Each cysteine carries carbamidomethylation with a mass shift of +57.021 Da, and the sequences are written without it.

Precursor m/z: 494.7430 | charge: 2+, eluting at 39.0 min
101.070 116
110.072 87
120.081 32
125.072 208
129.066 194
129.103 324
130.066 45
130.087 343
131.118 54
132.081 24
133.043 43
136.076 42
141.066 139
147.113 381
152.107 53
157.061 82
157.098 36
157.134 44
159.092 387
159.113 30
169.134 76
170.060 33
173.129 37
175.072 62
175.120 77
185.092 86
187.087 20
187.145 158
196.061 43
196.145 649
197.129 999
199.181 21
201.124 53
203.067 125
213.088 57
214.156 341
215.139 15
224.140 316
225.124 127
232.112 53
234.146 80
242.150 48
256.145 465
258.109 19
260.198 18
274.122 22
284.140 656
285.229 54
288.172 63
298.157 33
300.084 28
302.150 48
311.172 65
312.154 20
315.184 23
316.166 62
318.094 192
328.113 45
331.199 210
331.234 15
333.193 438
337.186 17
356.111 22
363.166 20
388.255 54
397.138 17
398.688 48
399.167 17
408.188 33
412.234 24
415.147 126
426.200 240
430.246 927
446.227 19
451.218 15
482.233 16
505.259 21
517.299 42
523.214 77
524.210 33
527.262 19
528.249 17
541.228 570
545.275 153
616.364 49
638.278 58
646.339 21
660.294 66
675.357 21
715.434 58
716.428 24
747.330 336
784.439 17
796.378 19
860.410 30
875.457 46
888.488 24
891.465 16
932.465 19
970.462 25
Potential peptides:
1. QLSDDPWK - firm
Calculated monoisotopic mass: 987.4662 Da | Precursor error: +5.3 ppm | Matched intensity: 62% | Bonds covered: 7 of 7 | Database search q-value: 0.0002 | Source protein: Cytidylate kinase (cmk, A0AA87NSD3) | Measured neutral mass: 987.471 Da | Residues the ladder does not order: none
Labelled peaks: 147.113 = y1, 333.193 = y2, 430.246 = y3, 545.275 = y4, 660.294 = y5, 747.330 = y6, 860.410 = y7, 242.150 = b2, 129.103 = y1-H2O, 130.087 = y1-NH3, 315.184 = y2-H2O, 316.166 = y2-NH3, 412.234 = y3-H2O, 527.262 = y4-H2O, 528.249 = y4-NH3, 224.140 = b2-H2O, 225.124 = b2-NH3, 311.172 = b3-H2O, 312.154 = b3-NH3, 426.200 = b4-H2O, 541.228 = b5-H2O, 638.278 = b6-H2O, 101.070 = a1, 214.156 = a2, 173.129 = internal-LS-CO, 175.072 = internal-SD-CO, 185.092 = internal-DP-CO, 201.124 = internal-LS, 203.067 = internal-SD, 213.088 = internal-DP, 256.145 = internal-PW-CO, 284.140 = internal-PW, 300.084 = internal-SDD-H2O, 318.094 = internal-SDD, 328.113 = internal-DDP, 399.167 = internal-DPW, 415.147 = internal-SDDP, 159.092 = imm(W)
Looks chimeric with: ICVVEGALK [z=2] - 260.198 = y2, 274.122 = b2, 331.234 = y3, 388.255 = y4, 517.299 = y5, 616.364 = y6, 715.434 = y7

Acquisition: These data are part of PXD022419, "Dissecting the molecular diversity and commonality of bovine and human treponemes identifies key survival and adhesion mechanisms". Sample details: organism: Treponema sp. T19; material: cell pellet. The digesting enzyme was trypsin. Spectrometer: Q Exactive.